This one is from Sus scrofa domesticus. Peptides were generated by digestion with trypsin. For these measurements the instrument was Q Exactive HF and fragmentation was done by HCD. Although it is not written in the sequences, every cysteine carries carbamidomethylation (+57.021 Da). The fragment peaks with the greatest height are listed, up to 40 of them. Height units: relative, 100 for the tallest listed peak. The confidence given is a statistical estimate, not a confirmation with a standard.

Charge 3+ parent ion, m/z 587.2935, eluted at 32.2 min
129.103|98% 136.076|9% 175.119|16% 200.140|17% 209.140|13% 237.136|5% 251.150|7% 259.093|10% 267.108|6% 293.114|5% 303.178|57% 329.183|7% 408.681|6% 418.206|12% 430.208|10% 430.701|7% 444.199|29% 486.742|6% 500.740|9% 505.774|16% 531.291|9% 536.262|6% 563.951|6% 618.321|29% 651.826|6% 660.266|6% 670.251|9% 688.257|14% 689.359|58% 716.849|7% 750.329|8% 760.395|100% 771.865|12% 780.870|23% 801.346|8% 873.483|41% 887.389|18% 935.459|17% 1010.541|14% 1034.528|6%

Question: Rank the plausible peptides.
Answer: AKEEYEHLAASLDGAR
Confidence: 0.99

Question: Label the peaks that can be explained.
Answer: {"136.076": "immonium Y", "175.119": "y(1)", "200.140": "b(2)", "251.150": "internal HL", "259.093": "internal EE", "267.108": "internal EH", "293.114": "internal EY", "303.178": "y(3)", "329.183": "b(3)", "418.206": "y(4)", "444.199": "b(7)++", "500.740": "b(8)++", "505.774": "y(10)++", "531.291": "y(5)", "536.262": "b(9)++", "618.321": "y(6)", "651.826": "y(12)++", "689.359": "y(7)", "750.329": "b(6)", "760.395": "y(8)", "771.865": "y(14)-H2O++", "780.870": "y(14)++", "873.483": "y(9)", "887.389": "b(7)", "1010.541": "y(10)"}

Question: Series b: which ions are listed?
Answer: b2, b3, b6, b7, b8 and b9.

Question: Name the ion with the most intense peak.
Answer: For m/z 760.395, the assignment is y(8): the last 8 residues (AASLDGAR), charge 1+.

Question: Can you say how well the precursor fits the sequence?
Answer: The computed m/z is 587.2918; the error is therefore +2.8 ppm.